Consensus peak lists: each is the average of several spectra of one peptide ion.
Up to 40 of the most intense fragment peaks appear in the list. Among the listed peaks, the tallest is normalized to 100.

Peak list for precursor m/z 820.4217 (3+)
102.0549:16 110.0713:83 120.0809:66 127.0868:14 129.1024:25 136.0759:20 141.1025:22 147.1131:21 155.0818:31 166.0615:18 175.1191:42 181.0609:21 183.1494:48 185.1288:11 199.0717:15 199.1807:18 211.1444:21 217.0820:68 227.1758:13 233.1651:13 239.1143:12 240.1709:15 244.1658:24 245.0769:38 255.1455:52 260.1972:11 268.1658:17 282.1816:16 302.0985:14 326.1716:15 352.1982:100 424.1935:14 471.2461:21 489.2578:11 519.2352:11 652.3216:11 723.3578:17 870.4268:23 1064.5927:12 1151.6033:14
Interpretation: DEGPILFIHTGGAPALFAYHPHV
Match confidence: probable
Mods: none | Elemental formula: C117H167N29O30 | Monoisotopic mass: 2458.2434 Da | Share of listed intensity explained: 74% | Source protein: D-cysteine desulfhydrase (dcyD, P76316) | Species: Escherichia coli | Residues the ladder does not order: D1-E2, P4-A13, P14-L16, H22-V23
Explained peaks: 352.20 y3+, 110.07 immonium H, 217.08 a2+, 120.08 immonium F, 255.15 y2+, 183.15 int. PI-CO, 245.08 b2+, 155.08 int. GP, 870.43 y7+, 471.25 y4-H2O+, 211.14 int. PI, 136.08 immonium Y, 199.18 int. IL-CO, 723.36 y6+, 268.17 int. GPI, 282.18 int. PAL, 102.05 immonium E, 302.10 b3+, 127.09 int. GP-CO, 1151.60 y10+, 227.18 int. IL, 239.11 int. HT, 652.32 y5+, 185.13 int. AL, 489.26 y4+, 519.24 int. FAYH

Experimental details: Sample organism: Escherichia coli. Precursor fragmentation: HCD.